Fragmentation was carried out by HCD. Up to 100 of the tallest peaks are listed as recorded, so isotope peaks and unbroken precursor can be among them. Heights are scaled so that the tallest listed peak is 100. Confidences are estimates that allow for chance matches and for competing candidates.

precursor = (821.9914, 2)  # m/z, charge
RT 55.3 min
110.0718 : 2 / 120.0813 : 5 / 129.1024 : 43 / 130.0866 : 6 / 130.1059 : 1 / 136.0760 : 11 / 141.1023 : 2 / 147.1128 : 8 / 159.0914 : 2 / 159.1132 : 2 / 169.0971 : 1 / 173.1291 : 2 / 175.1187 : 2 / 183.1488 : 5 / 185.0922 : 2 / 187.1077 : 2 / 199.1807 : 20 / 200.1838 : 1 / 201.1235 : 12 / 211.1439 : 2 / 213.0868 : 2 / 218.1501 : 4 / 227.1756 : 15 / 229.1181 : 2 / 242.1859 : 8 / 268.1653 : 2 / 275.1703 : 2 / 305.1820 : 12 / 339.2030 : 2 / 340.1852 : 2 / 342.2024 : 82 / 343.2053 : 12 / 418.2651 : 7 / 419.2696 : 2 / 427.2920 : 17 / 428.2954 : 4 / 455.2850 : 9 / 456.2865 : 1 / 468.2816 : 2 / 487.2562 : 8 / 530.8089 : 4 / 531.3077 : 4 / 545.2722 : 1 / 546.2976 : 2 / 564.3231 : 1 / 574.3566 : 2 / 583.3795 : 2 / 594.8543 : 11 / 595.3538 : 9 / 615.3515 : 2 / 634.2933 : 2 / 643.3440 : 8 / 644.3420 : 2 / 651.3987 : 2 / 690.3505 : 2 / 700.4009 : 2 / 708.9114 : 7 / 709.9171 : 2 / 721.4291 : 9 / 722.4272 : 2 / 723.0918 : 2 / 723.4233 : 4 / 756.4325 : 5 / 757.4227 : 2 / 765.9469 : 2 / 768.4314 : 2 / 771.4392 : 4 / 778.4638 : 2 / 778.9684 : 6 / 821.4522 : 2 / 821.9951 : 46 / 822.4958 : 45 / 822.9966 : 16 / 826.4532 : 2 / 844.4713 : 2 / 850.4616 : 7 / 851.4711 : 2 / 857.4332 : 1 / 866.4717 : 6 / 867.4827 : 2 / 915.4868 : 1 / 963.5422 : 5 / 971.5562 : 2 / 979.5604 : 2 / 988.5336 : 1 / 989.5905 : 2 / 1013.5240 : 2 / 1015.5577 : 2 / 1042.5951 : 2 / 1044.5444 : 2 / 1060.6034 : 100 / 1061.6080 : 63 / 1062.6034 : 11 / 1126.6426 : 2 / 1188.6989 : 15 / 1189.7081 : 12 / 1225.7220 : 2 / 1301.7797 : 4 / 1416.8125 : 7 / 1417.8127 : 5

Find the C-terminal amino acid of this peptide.
Lysine (K)

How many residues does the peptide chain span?
Residues: 15.

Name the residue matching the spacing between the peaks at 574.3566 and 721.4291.
The observed gap, 147.0725, agrees with the residue mass of phenylalanine (F), 147.0684.

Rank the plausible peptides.
LIDIKPIEFGVLSAK (prob. 99%)

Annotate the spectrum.
- 120.08: Imm-F
- 129.10: y1-H2O+
- 130.09: y1-NH3+
- 130.11: y1-H2O+ M+1
- 147.11: y1+
- 183.15: internal PI-CO
- 199.18: a2+
- 200.18: a2+ M+1
- 201.12: y2-NH3+
- 211.14: internal PI
- 218.15: y2+
- 227.18: b2+
- 229.12: internal ID
- 242.19: internal IK
- 305.18: y3+
- 340.19: internal PIE
- 342.20: b3+
- 343.21: b3+ M+1
- 418.27: y4+
- 419.27: y4+ M+1
- 427.29: a4+
- 428.30: a4+ M+1
- 455.29: b4+
- 456.29: b4+ M+1
- 468.28: internal KPIE
- 487.26: internal PIEF
- 530.81: y10++
- 531.31: y10++ M+1
- 574.36: y6+
- 583.38: b5+
- 594.85: y11++
- 595.35: y11++ M+1
- 643.34: internal PIEFGV
- 644.34: internal PIEFGV M+1
- 651.40: y12++
- 700.40: y13-NH3++
- 708.91: y13++
- 721.43: y7+
- 722.43: y7+ M+1
- 822.00: precursor++
- 822.50: precursor++ M+1
- 823.00: precursor++ M+2
- 850.46: y8+
- 851.47: y8+ M+1
- 963.54: y9+
- 1042.60: y10-H2O+
- 1060.60: y10+
- 1061.61: y10+ M+1
- 1062.60: y10+ M+2
- 1126.64: b10+
- 1188.70: y11+
- 1189.71: y11+ M+1
- 1225.72: b11+
- 1301.78: y12+
- 1416.81: y13+
- 1417.81: y13+ M+1